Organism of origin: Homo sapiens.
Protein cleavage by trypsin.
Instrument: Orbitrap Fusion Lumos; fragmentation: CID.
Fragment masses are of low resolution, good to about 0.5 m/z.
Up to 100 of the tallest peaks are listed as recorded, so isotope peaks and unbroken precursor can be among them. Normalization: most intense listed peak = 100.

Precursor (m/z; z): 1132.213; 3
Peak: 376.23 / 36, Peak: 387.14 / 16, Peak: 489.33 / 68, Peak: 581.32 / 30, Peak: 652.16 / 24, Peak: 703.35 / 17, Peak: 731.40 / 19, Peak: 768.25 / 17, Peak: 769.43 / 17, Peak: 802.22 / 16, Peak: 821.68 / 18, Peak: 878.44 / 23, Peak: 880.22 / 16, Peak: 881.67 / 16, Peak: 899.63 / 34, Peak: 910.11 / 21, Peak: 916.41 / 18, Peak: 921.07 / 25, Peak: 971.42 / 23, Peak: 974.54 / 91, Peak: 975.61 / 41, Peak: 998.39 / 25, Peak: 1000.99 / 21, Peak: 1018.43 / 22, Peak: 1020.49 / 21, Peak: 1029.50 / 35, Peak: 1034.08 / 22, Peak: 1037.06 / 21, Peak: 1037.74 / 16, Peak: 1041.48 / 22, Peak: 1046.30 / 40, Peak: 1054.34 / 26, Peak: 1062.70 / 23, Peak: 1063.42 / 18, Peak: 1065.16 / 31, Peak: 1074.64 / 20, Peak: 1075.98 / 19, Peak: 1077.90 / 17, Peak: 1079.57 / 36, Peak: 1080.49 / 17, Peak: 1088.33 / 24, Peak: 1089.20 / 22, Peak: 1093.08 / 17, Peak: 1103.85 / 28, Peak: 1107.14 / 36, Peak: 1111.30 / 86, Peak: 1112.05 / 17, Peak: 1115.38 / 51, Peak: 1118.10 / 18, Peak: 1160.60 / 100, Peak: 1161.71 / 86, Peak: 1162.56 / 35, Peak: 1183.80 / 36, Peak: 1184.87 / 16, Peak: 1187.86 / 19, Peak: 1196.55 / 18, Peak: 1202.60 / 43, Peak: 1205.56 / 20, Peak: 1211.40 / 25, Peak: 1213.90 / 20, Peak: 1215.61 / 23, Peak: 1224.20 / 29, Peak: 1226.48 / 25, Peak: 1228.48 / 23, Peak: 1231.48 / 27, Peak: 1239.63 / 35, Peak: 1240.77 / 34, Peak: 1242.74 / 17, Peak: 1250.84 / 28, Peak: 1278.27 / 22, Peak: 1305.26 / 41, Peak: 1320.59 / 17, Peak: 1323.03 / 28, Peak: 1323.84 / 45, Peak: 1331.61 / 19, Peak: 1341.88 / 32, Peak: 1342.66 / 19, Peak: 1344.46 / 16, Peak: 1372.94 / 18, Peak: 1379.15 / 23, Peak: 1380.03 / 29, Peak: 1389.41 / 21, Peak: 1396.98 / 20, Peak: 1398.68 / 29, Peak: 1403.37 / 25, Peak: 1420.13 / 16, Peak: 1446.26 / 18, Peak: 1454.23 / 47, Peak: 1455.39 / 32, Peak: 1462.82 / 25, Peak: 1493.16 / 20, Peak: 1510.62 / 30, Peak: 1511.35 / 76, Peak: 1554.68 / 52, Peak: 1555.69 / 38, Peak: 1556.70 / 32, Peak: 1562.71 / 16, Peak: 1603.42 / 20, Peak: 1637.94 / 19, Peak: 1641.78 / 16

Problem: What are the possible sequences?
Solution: YM[+15.9949]NNITYYFDNVSSTELYSVDQELLK[+229.1629] [99%]

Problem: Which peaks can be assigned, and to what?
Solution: 1160.60: y8, 974.54: y6, 489.33: y2, 1554.68: b12, 1323.84: y9, 975.61: y6 13C, 1555.69: b12 13C, 376.23: y1, 1079.57: b8, 1510.62: b25++, 1211.40: b20++, 921.07: y14++, 1226.48: b9, 652.16: b5, 1396.98: b23++, 731.40: y4, 1118.10: b18++, 916.41: b7, 821.68: b13++, 1080.49: b8 13C, 1641.78: b13

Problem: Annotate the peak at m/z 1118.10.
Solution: m/z 1118.10 = b18++; the first 18 residues (YMNNITYYFDNVSSTELY), charge 2+.

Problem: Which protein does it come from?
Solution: La-related protein 1 (LARP1, Q6PKG0), residues 379 to 404.

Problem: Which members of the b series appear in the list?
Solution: b5, b7, b8, b9, b12, b13, b18, b20, b23 and b25.

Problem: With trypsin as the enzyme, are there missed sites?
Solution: No missed cleavages.